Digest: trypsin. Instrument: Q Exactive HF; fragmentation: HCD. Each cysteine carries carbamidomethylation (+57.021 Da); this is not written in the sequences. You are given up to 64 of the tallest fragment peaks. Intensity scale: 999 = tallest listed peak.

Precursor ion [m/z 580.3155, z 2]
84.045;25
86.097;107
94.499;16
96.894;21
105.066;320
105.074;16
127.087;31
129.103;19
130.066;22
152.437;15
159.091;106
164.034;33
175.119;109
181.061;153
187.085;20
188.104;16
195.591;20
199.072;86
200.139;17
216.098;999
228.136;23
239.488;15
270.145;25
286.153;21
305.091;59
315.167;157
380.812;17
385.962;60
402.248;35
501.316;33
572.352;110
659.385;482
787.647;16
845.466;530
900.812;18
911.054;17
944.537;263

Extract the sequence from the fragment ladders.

From precursor m/z 580.3155 and charge 2+, the neutral mass comes to 1158.616 Da.

Take water plus a proton (19.018) as the start and read the y series from the C-terminus:
y1 175.119: +156.101 = R
y3 402.248: +227.129 = possibly A + R, or L/I + N, or Q + V
y4 501.316: +99.068 = V
y5 572.352: +71.036 = A
y6 659.385: +87.033 = S
y7 845.466: +186.081 = W
y8 944.537: +99.071 = V
Remainder from the last y ion to MH+: 215.09 = possibly N + T, or Q + S

b series read N-terminus first; origin at a proton (1.007):
b2 216.098: +215.091 = possibly N + T, or Q + S
b3 315.167: +99.069 = V

What the steps support is [215.091 Da]VWSAV[227.129 Da]R; they leave the rest open.

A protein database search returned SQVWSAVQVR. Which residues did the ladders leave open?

Gap 215.091 -> SQ (215.091)
Gap 227.129 -> QV (227.127)
Total: 1158.615 Da calculated, 1158.616 Da from the precursor.

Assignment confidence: 0.99
Explained peaks: 216.098 b2; 845.466 y7; 659.385 y6; 944.537 y8; 315.167 b3; 572.352 y5; 175.119 y1; 159.091 imm. W; 199.072 b2-NH3; 402.248 y3; 501.316 y4; 84.045 imm. Q-NH3; 228.136 internal-QV; 286.153 internal-VW; 200.139 internal-QV-CO; 188.104 a2